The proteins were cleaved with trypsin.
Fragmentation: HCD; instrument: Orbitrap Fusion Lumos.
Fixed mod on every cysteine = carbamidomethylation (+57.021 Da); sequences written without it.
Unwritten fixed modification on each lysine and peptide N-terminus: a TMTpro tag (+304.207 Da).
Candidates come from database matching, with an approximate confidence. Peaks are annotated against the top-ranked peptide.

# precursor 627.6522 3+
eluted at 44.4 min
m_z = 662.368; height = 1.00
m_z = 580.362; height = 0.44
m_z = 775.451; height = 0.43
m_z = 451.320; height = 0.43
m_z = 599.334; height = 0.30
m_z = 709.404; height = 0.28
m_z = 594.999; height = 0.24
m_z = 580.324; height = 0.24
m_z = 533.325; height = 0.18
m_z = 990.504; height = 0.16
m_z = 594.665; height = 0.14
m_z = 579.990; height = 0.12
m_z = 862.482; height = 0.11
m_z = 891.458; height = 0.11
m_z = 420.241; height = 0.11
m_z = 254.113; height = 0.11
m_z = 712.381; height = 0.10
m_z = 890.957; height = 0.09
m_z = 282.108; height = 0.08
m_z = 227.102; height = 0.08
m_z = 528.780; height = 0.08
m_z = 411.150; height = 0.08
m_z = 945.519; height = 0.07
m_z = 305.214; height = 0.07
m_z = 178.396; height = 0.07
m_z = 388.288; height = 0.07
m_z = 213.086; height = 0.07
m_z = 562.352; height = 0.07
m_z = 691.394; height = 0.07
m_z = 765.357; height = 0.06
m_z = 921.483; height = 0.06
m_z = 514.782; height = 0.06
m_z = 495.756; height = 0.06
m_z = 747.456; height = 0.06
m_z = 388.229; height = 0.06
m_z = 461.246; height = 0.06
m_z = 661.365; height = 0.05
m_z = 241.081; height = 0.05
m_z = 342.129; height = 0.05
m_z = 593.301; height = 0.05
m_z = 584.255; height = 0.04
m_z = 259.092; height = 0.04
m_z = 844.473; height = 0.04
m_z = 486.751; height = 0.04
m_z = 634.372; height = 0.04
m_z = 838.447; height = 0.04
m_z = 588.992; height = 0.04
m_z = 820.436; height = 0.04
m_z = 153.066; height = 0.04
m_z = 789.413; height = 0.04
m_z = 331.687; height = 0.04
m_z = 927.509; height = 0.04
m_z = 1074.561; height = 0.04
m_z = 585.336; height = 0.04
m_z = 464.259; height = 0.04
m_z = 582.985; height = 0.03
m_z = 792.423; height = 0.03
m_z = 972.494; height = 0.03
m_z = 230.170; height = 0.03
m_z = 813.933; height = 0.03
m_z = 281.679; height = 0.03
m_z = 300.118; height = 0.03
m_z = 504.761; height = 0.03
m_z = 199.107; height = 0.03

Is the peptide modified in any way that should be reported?
Yes. Modification list: phosphorylation on T6.

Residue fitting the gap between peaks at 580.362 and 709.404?
Gap: 129.042 | Match: glutamate (E) | Residue mass: 129.043

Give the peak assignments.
[(451.320, "y1 +K"), (580.362, "y2 +E"), (709.404, "y3 +E"), (838.447, "y4 +E"), (420.241, "b1 +D"), (533.325, "b2 +I"), (662.368, "b3 +E"), (775.451, "b4 +I"), (862.482, "b5 +S"), (562.352, "y2-H2O"), (281.679, "y2-H2O(2+)"), (691.394, "y3-H2O"), (820.436, "y4-H2O"), (921.483, "y5-H3PO4"), (461.246, "y5-H3PO4(2+)"), (504.761, "y6-H3PO4(2+)"), (844.473, "b5-H2O"), (945.519, "b6-H3PO4"), (1074.561, "b7-H3PO4"), (634.372, "a3"), (747.456, "a4"), (241.081, "internal EE-H2O"), (259.092, "internal EE"), (305.214, "intact tag")]

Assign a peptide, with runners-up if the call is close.
DIEIST(+79.97)EEEK
Confidence in the match: 98%
Lower-ranked matches: none

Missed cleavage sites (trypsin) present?
Missed cleavages: none.

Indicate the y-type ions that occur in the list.
y1, y2, y3 and y4.

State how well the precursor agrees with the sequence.
The calculated value is m/z 627.6510, and the resulting error is +1.8 ppm.

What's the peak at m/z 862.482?
m/z 862.482 corresponds to b5, i.e. the first 5 residues (DIEIS), charge 1+.